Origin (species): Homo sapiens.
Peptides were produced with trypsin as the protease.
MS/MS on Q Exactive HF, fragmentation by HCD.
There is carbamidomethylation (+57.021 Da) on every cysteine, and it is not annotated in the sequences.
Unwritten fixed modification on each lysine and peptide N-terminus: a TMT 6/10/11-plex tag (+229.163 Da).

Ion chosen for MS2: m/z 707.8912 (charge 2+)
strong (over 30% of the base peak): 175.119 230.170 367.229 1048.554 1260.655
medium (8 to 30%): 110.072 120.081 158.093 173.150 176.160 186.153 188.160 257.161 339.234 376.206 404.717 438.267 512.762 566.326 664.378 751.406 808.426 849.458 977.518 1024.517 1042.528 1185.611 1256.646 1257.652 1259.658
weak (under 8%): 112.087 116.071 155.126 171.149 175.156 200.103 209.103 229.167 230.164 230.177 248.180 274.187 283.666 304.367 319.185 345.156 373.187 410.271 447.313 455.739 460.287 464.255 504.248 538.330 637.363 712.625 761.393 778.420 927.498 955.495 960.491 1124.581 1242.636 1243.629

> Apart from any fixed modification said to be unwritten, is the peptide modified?
No modification to report.

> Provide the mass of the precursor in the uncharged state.
The value is 1413.768 Da, the product of (m/z − 1.00728) and 2.

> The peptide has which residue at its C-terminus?
Arginine, i.e. R.

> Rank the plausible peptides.
HAQANGFSVVR - secure, 99%

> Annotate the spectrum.
175.119 = y1, 274.187 = y2, 460.287 = y4, 664.378 = y6, 778.420 = y7, 849.458 = y8, 977.518 = y9, 1048.554 = y10, 367.229 = b1, 438.267 = b2, 566.326 = b3, 637.363 = b4, 751.406 = b5, 376.206 = b5++, 808.426 = b6, 404.717 = b6++, 955.495 = b7, 1042.528 = b8, 158.093 = y1-NH3, 257.161 = y2-NH3, 761.393 = y7-NH3, 960.491 = y9-NH3, 1024.517 = b8-H2O, 512.762 = b8-H2O++, 339.234 = a1, 410.271 = a2, 538.330 = a3, 927.498 = a7, 200.103 = int(AQ), 110.072 = immonium H, 112.087 = immonium R-NH3, 120.081 = immonium F, 230.170 = tag ion

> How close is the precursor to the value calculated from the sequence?
Taking 707.8913 as the calculated m/z, the error equals -0.1 ppm.

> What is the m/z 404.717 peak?
The ion b6++ accounts for m/z 404.717: the first 6 residues (HAQANG), charge 2+.